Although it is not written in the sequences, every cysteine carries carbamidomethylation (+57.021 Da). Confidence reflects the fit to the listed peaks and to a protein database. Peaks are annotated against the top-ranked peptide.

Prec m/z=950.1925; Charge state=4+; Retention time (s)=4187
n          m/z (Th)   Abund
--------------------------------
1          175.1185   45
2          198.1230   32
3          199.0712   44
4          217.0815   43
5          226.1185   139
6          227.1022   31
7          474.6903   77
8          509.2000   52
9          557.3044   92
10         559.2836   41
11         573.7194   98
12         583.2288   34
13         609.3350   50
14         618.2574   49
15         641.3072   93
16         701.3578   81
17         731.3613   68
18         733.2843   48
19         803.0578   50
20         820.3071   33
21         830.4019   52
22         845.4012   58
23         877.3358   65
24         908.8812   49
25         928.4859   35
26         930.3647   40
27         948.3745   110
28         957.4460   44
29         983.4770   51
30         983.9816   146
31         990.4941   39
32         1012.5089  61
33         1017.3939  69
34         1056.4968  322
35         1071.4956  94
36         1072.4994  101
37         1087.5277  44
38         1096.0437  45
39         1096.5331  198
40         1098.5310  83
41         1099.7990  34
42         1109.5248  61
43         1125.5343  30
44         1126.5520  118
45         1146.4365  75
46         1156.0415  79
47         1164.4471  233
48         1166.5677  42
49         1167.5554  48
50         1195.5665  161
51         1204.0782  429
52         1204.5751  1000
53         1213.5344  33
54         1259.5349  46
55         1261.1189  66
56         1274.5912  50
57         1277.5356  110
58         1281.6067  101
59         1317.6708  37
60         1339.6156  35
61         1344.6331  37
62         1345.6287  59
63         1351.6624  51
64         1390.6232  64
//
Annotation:
* 557.3044 = y6
* 701.3578 = y8 +GS
* 830.4019 = y9 +E
* 1056.4968 = y11 +PE
* 1281.6067 = y13 +PQ
* 641.3072 = y13++
* 1012.5089 = y19++
* 1098.5310 = y21++ +GD
* 1156.0415 = y22++ +N(+0.98)
* 1204.5751 = y23++ +P
* 1261.1189 = y24++ +L
* 618.2574 = b6
* 733.2843 = b7 +D
* 820.3071 = b8 +S
* 877.3358 = b9 +G
* 948.3745 = b10 +A
* 1164.4471 = b12 +SE
* 1277.5356 = b13 +L
* 1390.6232 = b14 +L
* 1195.5665 = y23-H2O++
* 930.3647 = b10-H2O
* 1017.3939 = b11-H2O
* 1146.4365 = b12-H2O
* 1213.5344 = b13-CH4SO
* 1259.5349 = b13-H2O
* 198.1230 = internal PQ-CO
* 199.0712 = internal SE-H2O
* 217.0815 = internal SE
* 226.1185 = internal PQ
* 227.1022 = internal EP
First choice: SPSM(+15.99)AQDSGASELLPN(+0.98)GDLEKRSEPQPEEGSPAGGQK
Confidence: high, 85%
Alternatives: none
Elemental formula: C155H249N45O64S
Monoisotopic mass: 3796.7334 Da
Mass error: +2.0 ppm
Cleavages seen: 16 of 36
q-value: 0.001
Source protein: DNA (cytosine-5)-methyltransferase 3A (DNMT3A, Q9Y6K1)
Precursor neutral mass: 3796.741 Da
Residues the ladder does not order: S1-Q6, S11-E12, G17-D18, L19-E24, P25-Q26, P27-E28, G30-S31, P32-K37

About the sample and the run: organism=Homo sapiens. The sample: material: recombinant DNMT3A1 (1-427) in complex with H3Kc36me2 nucleosomes; treatment: EDC/sulfo-NHS cross-linking; extract: gel bands above DNMT3A1 1-427, tryptic digest. Protease: trypsin. Acquired on Orbitrap Fusion Lumos.